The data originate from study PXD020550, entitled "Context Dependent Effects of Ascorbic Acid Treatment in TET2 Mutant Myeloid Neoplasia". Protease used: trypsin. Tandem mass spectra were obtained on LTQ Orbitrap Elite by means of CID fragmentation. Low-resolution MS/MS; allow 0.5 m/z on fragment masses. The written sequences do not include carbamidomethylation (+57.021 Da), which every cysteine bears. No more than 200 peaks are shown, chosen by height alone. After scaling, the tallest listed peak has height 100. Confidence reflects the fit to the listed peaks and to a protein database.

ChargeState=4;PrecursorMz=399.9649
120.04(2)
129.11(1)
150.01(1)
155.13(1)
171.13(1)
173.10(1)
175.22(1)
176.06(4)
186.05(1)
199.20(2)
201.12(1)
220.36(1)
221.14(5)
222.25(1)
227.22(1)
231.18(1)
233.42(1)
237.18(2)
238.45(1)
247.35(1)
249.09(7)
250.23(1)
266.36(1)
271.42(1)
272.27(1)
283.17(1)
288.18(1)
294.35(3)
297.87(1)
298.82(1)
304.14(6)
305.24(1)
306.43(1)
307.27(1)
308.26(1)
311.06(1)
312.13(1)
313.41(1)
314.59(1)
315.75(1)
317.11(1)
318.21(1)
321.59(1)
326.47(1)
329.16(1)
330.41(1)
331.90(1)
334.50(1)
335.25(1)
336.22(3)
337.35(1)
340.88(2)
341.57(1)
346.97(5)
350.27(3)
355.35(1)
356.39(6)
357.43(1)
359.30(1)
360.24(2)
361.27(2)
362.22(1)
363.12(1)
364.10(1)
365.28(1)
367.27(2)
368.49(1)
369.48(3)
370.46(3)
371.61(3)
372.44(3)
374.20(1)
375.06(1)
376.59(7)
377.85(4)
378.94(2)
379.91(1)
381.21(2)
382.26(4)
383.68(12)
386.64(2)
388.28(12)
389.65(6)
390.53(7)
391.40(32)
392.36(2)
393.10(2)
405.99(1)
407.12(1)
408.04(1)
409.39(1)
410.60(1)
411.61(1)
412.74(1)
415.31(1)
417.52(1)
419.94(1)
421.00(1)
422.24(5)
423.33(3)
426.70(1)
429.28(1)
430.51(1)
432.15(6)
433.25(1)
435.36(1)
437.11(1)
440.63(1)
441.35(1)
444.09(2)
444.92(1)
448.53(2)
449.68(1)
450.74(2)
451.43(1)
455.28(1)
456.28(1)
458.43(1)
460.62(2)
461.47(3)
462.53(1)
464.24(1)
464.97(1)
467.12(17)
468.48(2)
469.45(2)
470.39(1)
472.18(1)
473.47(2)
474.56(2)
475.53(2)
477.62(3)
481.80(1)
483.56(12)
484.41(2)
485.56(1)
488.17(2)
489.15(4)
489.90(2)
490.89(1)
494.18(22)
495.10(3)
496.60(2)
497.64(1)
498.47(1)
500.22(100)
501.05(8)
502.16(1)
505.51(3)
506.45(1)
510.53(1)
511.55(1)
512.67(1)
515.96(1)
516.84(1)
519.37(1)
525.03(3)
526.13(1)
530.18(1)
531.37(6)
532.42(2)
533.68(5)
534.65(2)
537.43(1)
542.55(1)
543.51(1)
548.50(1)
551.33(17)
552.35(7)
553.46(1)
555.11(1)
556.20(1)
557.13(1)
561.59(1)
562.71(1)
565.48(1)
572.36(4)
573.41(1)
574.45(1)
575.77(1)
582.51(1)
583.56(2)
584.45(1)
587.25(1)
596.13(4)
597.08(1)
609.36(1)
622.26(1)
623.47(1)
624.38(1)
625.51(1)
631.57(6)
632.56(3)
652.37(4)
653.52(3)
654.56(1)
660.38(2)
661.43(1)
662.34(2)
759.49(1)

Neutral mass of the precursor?
First m/z − 1.00728, then × 4: 1595.830 Da.

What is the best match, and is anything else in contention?
VVHASDKTVEVKPGM (prob. 99%)

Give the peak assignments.
ion	m/z
y3	304.14
b3	336.22
b11-NH3 3+ or b11-H2O 3+	383.68
y4	432.15
y4 M+1	433.25
y13 3+	467.12
b14 3+	483.56
b5	494.18
b5 M+1	495.10
y14 3+	500.22
y5	531.37
y5 M+1	532.42
y6	660.38
y6 M+1	661.43

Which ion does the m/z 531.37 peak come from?
m/z 531.37 represents y5, namely the last 5 residues (VKPGM), charge 1+.